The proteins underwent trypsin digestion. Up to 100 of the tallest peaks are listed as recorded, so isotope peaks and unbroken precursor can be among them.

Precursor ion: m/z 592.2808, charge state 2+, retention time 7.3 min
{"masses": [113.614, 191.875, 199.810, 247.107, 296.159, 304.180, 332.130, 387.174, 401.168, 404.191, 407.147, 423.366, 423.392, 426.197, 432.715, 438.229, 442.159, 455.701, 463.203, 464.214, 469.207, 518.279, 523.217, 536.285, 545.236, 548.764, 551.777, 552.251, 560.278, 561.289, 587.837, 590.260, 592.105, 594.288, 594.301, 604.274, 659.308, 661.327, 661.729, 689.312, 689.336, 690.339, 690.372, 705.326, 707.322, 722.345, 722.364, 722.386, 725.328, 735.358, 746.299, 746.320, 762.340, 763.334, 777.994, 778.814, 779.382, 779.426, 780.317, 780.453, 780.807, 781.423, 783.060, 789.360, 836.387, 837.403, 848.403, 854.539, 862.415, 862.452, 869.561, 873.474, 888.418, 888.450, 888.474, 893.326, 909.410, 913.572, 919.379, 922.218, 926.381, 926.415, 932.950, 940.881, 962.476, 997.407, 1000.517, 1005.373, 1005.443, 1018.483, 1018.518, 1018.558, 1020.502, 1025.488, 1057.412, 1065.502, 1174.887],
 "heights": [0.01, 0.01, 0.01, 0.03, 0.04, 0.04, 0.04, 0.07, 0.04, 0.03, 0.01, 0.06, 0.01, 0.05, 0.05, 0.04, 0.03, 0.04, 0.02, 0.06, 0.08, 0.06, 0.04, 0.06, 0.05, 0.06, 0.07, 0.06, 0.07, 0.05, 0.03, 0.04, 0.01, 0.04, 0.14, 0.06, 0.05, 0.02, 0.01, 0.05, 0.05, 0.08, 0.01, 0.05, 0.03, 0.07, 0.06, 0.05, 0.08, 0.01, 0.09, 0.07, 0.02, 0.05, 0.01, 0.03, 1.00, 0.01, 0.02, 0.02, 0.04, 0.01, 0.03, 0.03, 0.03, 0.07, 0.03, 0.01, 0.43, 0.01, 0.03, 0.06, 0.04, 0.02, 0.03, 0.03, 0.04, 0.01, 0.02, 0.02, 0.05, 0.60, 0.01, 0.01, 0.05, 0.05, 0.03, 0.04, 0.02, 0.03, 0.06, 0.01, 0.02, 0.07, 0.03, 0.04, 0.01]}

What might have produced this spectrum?
- TGVM[Oxidation]GQYQQR | near certain, 98%

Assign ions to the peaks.
594.301 y4; 722.364 y5 +Q; 779.382 y6 +G; 926.415 y7 +M[Oxidation]; 1025.488 y8 +V; 590.260 b6; 705.326 y5-NH3; 862.415 y7-CH4SO; 387.174 b4-H2O

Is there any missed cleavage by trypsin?
Missed cleavages: none.